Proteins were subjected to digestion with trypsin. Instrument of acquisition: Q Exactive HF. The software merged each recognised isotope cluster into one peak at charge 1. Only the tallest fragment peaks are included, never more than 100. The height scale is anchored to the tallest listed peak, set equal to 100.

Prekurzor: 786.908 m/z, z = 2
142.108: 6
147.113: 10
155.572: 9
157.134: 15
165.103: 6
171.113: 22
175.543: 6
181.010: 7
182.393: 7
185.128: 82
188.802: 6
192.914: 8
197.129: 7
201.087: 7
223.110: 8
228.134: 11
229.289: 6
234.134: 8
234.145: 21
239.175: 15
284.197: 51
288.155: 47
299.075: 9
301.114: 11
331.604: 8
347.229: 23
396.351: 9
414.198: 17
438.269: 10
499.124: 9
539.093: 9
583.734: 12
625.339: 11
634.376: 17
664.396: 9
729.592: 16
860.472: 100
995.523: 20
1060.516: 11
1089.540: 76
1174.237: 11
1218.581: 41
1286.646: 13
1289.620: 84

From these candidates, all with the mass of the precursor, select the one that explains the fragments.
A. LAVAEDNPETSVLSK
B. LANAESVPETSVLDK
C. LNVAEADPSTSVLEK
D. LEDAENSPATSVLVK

Answer: A (LAVAEDNPETSVLSK).

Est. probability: 99%
Interpreted peaks: 147.113 = y(1), 157.134 = a(2), 171.113 = internal AV, 185.128 = b(2), 201.087 = internal AE, 234.145 = y(2), 284.197 = b(3), 288.155 = internal TSV, 347.229 = y(3), 634.376 = y(6), 860.472 = y(8), 1089.540 = y(10), 1218.581 = y(11), 1289.620 = y(12)